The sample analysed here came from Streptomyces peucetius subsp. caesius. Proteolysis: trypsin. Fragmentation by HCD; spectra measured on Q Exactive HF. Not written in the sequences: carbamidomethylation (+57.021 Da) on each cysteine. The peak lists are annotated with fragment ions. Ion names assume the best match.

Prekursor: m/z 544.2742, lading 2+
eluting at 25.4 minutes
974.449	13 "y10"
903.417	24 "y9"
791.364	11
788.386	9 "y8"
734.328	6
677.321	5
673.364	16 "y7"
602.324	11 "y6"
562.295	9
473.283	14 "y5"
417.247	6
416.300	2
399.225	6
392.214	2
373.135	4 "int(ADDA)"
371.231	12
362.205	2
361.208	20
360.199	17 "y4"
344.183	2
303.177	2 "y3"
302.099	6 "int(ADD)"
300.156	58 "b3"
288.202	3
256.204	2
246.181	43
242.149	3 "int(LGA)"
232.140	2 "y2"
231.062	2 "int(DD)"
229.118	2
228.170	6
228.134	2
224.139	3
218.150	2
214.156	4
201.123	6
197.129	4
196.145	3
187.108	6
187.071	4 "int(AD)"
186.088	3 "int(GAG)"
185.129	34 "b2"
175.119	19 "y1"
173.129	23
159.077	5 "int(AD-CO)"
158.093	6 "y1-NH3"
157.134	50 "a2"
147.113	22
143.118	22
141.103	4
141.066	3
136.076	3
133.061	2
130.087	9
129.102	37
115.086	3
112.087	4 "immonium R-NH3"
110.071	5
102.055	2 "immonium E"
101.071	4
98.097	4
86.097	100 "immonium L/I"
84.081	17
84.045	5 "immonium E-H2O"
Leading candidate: IADDAELGAGR
Confidence in the match: 0.99
Modifications: none
Elemental formula: C44H74N14O18
Calculated monoisotopic mass: 1086.5306 Da
Mass error: +3.0 ppm
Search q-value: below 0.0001
Species: Streptomyces peucetius
Precursor neutral mass: 1086.534 Da
Order not fixed by the main ion series: none